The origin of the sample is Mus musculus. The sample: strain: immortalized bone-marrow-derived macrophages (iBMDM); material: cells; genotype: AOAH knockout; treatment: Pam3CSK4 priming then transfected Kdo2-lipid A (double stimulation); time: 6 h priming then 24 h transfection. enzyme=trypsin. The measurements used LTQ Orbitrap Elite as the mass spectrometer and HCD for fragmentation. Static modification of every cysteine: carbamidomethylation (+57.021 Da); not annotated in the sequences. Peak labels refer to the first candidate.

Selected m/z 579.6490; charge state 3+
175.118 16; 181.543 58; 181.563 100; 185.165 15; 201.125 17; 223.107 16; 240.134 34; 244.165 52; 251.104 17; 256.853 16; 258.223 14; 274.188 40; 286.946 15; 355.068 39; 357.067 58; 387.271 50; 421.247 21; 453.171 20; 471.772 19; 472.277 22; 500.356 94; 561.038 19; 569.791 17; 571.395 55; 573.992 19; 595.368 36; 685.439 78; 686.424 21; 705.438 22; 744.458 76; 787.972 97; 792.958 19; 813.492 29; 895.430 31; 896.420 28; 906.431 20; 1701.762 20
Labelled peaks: y1+ (175.118); y2+ (274.188); y3+ (387.271); y4+ (500.356); y5+ (571.395); y6+ (685.439); y7+ (813.492); y8-NH3++ (472.277); b2-H2O+ (240.134); b8-H2O+ (906.431)
First choice: EKLGEYGFQNAILVR
Conf.: 0.50
Runners-up: EKLGEYGFQNALIVR (0.50)
I/L variants: identical fragment masses.